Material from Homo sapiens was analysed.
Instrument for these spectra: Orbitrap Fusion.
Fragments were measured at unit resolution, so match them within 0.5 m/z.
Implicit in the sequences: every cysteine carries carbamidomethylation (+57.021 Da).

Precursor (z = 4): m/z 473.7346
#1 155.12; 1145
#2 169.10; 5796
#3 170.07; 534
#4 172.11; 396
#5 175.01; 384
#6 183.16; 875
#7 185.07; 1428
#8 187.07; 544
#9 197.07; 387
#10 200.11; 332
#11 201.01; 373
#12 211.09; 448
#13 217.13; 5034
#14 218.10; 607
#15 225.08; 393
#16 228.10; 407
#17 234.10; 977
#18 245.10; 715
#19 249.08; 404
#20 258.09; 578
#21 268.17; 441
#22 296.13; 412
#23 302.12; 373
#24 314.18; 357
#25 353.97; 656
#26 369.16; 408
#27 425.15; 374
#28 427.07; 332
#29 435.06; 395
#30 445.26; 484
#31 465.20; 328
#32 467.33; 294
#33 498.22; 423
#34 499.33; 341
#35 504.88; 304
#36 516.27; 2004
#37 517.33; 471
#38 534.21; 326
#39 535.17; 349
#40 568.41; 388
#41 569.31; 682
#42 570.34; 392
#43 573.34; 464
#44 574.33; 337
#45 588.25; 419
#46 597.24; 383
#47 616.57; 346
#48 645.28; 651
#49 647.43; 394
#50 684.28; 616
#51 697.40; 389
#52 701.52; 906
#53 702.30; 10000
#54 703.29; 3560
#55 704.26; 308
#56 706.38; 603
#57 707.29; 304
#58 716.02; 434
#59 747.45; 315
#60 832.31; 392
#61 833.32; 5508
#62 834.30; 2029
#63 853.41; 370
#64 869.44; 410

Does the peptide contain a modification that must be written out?
Yes, this peptide has a heavy SILAC label on K16.

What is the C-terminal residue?
The residue is lysine (K).

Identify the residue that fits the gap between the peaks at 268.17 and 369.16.
It works out to 100.99, which fits threonine (T) (residue mass 101.05).

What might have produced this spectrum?
LNFSHGTHEYHAETIK[Label:13C(6)15N(2)]
Reliability: near certain
Other candidates: none

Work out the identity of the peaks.
155.12 → y1
185.07 → y3^2+
200.11 → a2
228.10 → b2
268.17 → y2
369.16 → y3
498.22 → y4
569.31 → y5
706.38 → y6
707.29 → y6 isotope
833.32 → y14^2+

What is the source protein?
Pyruvate kinase PKM (PKM, P14618), residues 74 to 89.

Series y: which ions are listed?
y1, y2, y3, y4, y5, y6 and y14.

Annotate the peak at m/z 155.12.
m/z: 155.12 | Ion: y1 | Description: the last residue (K), charge 1+

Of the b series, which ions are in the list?
b2.